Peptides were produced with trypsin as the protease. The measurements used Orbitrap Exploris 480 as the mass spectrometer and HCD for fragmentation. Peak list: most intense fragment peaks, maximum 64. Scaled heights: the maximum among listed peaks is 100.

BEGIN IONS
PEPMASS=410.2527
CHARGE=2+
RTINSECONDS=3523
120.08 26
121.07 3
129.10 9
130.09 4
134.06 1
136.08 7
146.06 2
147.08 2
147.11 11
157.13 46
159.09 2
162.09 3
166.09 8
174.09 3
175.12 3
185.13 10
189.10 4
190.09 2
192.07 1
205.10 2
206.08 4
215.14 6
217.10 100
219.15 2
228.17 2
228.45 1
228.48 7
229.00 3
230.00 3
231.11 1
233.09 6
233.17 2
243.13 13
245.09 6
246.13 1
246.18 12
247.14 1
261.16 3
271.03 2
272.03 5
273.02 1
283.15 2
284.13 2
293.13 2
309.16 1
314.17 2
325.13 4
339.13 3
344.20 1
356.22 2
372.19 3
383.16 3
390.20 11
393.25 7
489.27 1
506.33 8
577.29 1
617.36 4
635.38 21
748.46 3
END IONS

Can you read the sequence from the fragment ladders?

The precursor ion at m/z 410.2527 carries charge 2+, so its neutral mass is 818.491 Da.

With water plus a proton (19.018) as the starting point, the y ladder from the C-terminus reads:
y1 147.11: +128.09 = K
y2 246.18: +99.07 = V
y3 393.25: +147.07 = F
y4 506.33: +113.08 = L/I
y5 635.38: +129.05 = E
y6 748.46: +113.08 = L/I
From the final y ion to the whole peptide (MH+): 71.04 = A

Start at 1.007 (a proton) and follow the b series from the N-terminus:
b2 185.13: +184.12 = a gap, perhaps A + L/I
b3 314.17: +129.04 = E

matched_peptide = ALELFVK; calculated_mass = 818.490 Da. These steps cannot tell L from I.

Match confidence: confident
Identified fragments: imm F at 120.08, y(1)-H2O at 129.10, y(1)-NH3 at 130.09, y(1) at 147.11, a(2) at 157.13, b(2) at 185.13, y(2)-H2O at 228.17, y(2) at 246.18, b(3) at 314.17, internal LEL at 356.22, internal ELF-H2O at 372.19, internal ELF at 390.20, y(3) at 393.25, internal ELFV at 489.27, y(4) at 506.33, y(5)-H2O at 617.36, y(5) at 635.38, y(6) at 748.46